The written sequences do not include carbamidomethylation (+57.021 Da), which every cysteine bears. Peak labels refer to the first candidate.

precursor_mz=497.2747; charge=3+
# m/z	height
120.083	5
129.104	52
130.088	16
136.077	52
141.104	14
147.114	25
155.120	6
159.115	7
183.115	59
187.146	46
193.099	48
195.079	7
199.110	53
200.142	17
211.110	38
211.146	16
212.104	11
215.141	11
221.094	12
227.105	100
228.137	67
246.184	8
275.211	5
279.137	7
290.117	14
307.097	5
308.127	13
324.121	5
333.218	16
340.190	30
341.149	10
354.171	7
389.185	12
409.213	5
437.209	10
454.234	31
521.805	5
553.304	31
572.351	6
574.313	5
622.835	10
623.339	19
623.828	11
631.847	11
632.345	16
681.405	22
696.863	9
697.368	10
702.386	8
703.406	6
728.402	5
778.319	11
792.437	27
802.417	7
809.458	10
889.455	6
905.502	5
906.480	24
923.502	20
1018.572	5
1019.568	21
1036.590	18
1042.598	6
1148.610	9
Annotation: 147.114 y1 +K | 246.184 y2 +V | 333.218 y3 +S | 553.304 y5 +GY | 681.405 y6 +K | 809.458 y7 +Q | 923.502 y8 +N | 1036.590 y9 +L | 631.847 y11^2 +PE | 228.137 b2 +IN | 454.234 b4 +PE | 129.104 y1-H2O | 130.088 y1-NH3 | 792.437 y7-NH3 | 905.502 y8-H2O | 906.480 y8-NH3 | 1018.572 y9-H2O | 1019.568 y9-NH3 | 1148.610 y10-NH3 | 574.313 y10-H2O^2 | 622.835 y11-H2O^2 | 623.339 y11-NH3^2 | 211.110 b2-NH3 | 437.209 b4-NH3 | 200.142 a2 | 193.099 internal-GY-CO | 199.110 internal-PE-CO | 212.104 internal-NP | 221.094 internal-GY | 227.105 internal-PE | 290.117 internal-GYS-H2O | 308.127 internal-GYS | 340.190 internal-PEL | 341.149 internal-NPE | 136.077 immonium Y | 632.345 y11^2 13C
Best hit: INPELNQKGYSVK
Certainty: 99%
Alternatives: none close
Chemical formula: C66H108N18O21; Calculated mass: 1488.7936 Da; Precursor mass error: +5.8 ppm; Matched intensity: 74%; From protein: Dual specificity mitogen-activated protein kinase kinase 6 (MAP2K6, P52564); Precursor neutral mass: 1488.802 Da; Stretches of unproven order: I1-N2, P3-E4, G9-Y10

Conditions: Sample from Homo sapiens. Proteins were cut into peptides with trypsin. Precursor fragmentation: HCD.